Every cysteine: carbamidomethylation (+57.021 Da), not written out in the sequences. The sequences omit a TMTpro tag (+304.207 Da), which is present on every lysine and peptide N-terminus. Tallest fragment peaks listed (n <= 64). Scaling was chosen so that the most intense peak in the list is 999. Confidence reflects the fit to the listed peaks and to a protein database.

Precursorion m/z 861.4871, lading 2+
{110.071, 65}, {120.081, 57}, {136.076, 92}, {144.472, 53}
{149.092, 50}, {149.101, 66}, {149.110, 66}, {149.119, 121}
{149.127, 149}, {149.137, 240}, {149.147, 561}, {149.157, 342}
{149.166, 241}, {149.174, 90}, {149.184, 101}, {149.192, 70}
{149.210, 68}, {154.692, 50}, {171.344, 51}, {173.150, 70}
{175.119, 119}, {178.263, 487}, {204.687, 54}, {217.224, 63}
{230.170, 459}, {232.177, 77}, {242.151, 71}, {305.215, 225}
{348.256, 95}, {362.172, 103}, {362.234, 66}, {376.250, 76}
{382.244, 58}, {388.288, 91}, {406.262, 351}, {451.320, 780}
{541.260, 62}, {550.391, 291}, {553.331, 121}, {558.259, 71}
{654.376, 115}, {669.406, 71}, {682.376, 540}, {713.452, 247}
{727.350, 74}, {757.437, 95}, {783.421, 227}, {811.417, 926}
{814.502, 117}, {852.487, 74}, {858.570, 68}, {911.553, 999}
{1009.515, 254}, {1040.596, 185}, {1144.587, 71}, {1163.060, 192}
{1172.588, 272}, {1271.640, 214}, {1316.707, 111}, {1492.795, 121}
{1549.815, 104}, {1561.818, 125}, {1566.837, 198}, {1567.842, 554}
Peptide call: TFEEPTYVK
ID confidence: almost certain
Runners-up: none in contention
Modifications: only the fixed ones | Chemical formula: C68[13C]14H126N12[15N]4O23 | Monoisotopic mass: 1720.9533 Da | Bonds covered: 8 of 8 | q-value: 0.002
Identified fragments: 911.55: y(5), 811.42: b(4), 451.32: y(1), 682.38: b(3), 406.26: b(1), 550.39: y(2), 1172.59: b(7), 1009.52: b(6), 713.45: y(3), 783.42: a(4), 305.22: tag ion, 1271.64: b(8), 1040.60: y(6), 553.33: b(2), 814.50: y(4), 654.38: a(3), 1316.71: y(8), 362.17: internal-PTY, 136.08: Y immonium, 852.49: precursor-H2O²⁺, 1144.59: a(7), 120.08: F immonium

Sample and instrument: The sample under study is from Mus musculus. Sample conditions: material: heart. The digest was prepared with trypsin. How were the spectra acquired? On Orbitrap Fusion Lumos, using HCD.